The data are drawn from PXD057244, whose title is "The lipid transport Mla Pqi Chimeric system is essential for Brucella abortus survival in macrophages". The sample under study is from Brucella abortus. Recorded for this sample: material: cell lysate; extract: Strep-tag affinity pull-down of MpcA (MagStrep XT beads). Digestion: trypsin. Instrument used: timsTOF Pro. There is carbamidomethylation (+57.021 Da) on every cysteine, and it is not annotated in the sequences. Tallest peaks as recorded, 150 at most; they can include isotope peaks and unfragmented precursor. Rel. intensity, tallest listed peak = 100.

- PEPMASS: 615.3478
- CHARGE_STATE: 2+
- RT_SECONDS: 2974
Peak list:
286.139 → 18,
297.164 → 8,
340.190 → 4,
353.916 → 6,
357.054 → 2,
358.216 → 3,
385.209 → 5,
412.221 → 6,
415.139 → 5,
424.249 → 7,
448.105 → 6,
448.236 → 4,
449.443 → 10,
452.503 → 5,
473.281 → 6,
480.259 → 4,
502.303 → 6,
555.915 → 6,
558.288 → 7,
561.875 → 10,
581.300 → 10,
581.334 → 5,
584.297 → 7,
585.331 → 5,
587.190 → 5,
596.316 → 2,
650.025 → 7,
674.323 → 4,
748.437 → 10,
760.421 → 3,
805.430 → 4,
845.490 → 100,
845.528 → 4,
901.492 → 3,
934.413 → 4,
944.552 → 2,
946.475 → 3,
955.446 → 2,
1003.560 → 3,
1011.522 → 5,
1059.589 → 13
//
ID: AVDVPVFDVLR, 99%
Molecular formula: C57H92N14O16; Calculated mass: 1228.6816 Da; Bond coverage: 6 of 10; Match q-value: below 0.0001; Species: Brucella abortus; Precursor neutral mass: 1228.681 Da; Order taken from the database: A1-V2, D8-R11
Peak identities: 286.139 (b_3) | 385.209 (b_4) | 502.303 (y_4) | 581.334 (b_6) | 748.437 (y_6) | 845.490 (y_7) | 944.552 (y_8) | 1059.589 (y_9)